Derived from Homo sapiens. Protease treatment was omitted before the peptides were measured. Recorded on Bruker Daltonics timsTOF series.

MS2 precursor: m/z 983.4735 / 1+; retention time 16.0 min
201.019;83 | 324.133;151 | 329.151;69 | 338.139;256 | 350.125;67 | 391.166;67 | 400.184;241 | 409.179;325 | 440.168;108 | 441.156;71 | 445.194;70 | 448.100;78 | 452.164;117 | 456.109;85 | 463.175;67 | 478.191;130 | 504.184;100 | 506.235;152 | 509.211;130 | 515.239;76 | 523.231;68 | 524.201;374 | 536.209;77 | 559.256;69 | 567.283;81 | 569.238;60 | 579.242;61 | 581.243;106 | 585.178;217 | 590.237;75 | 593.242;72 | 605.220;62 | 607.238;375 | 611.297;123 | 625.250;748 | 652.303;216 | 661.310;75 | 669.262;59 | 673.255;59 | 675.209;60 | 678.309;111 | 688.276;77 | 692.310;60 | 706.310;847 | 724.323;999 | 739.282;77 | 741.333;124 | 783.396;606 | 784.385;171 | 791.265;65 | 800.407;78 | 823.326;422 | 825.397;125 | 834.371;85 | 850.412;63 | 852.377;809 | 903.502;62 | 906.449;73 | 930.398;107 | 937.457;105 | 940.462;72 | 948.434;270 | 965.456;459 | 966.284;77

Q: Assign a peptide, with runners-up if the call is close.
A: AEHADTVQL
How sure: 0.99
Close rivals: n/a

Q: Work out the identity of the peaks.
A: 338.14 is b3 | 391.17 is b4-H2O | 409.18 is b4 | 524.20 is b5 | 607.24 is b6-H2O | 625.25 is b6 | 706.31 is b7-H2O | 724.32 is b7 | 783.40 is y7 | 834.37 is b8-H2O | 852.38 is b8 | 965.46 is prec-H2O

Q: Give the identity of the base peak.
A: Identity of m/z 724.323: b7 - the first 7 residues (AEHADTV), charge 1+.

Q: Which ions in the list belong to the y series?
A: y7.